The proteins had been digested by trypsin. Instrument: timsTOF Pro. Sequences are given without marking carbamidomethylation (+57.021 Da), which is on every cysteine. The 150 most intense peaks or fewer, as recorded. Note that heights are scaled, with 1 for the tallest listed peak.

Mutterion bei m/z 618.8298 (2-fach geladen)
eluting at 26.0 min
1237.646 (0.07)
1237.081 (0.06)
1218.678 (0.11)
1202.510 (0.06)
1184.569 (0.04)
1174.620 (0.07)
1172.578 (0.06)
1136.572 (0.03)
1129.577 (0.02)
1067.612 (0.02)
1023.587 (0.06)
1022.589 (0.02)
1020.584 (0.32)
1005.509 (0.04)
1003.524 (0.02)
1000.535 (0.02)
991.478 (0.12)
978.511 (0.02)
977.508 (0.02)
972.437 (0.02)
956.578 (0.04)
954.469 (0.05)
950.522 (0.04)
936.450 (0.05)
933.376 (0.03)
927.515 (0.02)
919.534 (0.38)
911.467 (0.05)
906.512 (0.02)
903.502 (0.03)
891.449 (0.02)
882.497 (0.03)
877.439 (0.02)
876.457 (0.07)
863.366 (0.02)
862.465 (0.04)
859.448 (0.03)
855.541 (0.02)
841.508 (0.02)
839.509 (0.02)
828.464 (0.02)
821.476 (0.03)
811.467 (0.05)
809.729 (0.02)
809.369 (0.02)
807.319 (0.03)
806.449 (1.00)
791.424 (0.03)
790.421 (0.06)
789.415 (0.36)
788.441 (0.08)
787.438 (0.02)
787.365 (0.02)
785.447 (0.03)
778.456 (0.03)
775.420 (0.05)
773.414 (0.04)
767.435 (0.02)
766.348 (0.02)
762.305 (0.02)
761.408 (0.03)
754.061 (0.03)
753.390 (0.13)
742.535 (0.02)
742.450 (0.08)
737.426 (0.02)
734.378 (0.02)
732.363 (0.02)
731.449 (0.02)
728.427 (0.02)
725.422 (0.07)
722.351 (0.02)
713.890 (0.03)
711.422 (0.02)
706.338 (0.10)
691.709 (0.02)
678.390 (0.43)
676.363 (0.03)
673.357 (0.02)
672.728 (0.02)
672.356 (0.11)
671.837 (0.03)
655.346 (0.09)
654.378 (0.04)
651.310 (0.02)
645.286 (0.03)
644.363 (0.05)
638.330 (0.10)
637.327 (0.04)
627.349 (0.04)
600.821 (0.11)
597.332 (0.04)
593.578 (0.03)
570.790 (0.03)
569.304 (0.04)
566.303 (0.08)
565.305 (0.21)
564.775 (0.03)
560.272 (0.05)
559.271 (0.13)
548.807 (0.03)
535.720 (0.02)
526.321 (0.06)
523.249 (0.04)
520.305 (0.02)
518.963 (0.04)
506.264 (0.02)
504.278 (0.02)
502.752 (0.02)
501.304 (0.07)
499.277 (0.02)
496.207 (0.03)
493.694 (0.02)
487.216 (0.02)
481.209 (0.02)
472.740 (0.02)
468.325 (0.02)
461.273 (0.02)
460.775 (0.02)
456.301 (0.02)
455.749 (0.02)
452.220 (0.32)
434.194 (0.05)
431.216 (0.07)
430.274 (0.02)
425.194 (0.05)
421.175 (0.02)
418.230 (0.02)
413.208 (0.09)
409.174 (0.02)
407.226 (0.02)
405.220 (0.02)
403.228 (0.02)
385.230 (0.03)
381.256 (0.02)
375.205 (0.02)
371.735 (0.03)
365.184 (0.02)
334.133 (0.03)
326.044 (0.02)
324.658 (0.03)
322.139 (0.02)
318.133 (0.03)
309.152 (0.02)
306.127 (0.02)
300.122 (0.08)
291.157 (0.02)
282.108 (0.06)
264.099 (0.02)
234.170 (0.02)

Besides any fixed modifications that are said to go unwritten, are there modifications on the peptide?
Yes, it has oxidation on M10.

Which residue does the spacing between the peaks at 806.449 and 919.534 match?
For a gap of 113.085, the match is leucine or isoleucine (L/I), with residue mass 113.084.

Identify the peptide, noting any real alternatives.
1) DTTLQIISAM(ox)K: 99%

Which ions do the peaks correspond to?
365.184 y3, 452.220 y4, 565.305 y5, 678.390 y6, 806.449 y7, 919.534 y8, 1020.584 y9, 318.133 b3, 431.216 b4, 559.271 b5, 672.356 b6, 785.447 b7, 501.304 y5-CH4SO, 742.450 y7-CH4SO, 788.441 y7-H2O, 789.415 y7-NH3, 855.541 y8-CH4SO, 956.578 y9-CH4SO, 300.122 b3-H2O, 413.208 b4-H2O, 767.435 b7-H2O, 644.363 a6, 560.272 b5 isotope, 566.303 y5 isotope, 673.357 b6 isotope, 790.421 y7-NH3 isotope, 791.424 y7-NH3 2nd isotope

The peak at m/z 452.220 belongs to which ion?
The ion observed at m/z 452.220 is y4. It represents the last 4 residues (SAMK), charge 1+.